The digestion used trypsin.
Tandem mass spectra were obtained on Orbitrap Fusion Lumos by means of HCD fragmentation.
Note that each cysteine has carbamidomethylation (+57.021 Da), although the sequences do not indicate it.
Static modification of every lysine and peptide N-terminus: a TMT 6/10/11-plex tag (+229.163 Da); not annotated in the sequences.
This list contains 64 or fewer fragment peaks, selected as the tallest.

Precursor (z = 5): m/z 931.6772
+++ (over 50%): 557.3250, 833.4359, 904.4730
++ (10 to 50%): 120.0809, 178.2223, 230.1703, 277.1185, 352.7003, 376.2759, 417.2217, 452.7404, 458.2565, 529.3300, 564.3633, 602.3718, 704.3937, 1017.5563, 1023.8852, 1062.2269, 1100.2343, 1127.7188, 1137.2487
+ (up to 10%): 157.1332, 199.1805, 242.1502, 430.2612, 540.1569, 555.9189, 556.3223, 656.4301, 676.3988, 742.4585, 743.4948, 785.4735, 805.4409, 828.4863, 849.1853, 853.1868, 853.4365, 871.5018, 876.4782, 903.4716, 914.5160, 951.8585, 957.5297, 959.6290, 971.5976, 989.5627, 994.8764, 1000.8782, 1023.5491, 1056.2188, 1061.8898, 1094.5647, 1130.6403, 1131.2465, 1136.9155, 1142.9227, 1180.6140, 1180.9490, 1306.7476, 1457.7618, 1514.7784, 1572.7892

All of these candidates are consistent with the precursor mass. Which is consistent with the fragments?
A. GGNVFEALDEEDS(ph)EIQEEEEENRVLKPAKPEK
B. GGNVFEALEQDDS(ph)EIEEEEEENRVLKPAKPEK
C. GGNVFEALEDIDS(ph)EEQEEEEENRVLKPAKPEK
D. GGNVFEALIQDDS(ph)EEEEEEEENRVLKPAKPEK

Candidate D. Totals of matched b and y ions: 18 for A, 18 for B, 17 for C and 21 for D.

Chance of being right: 99%
Annotation: y1 +K (376.28) | y3 +PE (602.37) | y4 +K (959.63) | y6 +PA (1127.72) | y6^2+ (564.36) | y11^3+ (656.43) | y13^3+ +EE (742.46) | y14^3+ +E (785.47) | y15^3+ +E (828.49) | y16^2+ +E (1306.75) | y16^3+ (871.50) | y17^3+ +E (914.52) | y18^3+ +E (957.53) | y20^3+ +S(ph)E (1056.22) | b3 +GGN (458.26) | b4 +V (557.33) | b5 +F (704.39) | b6 +E (833.44) | b7 +A (904.47) | b8 +L (1017.56) | b9 +I (1130.64) | a3 (430.26) | a4 (529.33) | a5 (676.40) | a6 (805.44) | a7 (876.48) | a8 (989.56) | internal-IQ (242.15) | internal-FE (277.12) | Imm-F (120.08) | intact tag (230.17)